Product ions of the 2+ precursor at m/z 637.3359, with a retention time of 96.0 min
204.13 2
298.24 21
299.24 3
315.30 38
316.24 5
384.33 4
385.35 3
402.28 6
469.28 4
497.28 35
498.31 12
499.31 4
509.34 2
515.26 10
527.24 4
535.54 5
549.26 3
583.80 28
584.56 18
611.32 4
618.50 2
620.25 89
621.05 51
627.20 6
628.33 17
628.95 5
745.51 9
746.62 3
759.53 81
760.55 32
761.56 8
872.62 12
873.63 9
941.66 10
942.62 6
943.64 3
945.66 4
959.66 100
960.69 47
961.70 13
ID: WQSIPLC[Propionamide]VEK [tentative]
Measured neutral mass: 1272.657 Da
Identified fragments: 959.66 y8, 759.53 y6, 960.69 y8 M+1, 315.30 b2, 497.28 b4-H2O, 760.55 y6 M+1, 298.24 b2-NH3, 628.33 prec-H2O^2+, 872.62 y7, 941.66 y8-H2O, 515.26 b4, 873.63 y7 M+1, 402.28 b3, 384.33 b3-H2O, 549.26 y4

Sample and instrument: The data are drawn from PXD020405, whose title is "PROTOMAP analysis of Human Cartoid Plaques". The sample was taken from Homo sapiens. Recorded for this sample: material: carotid atherosclerotic plaque tissue; clinical group: carotid atherosclerosis; method: SDS-PAGE in-gel tryptic digest, label-free LC-MS/MS; fraction: gel band 3. Protease used: trypsin. Ion dissociation was performed by CID. The fragment scans are low resolution (about ±0.5 m/z).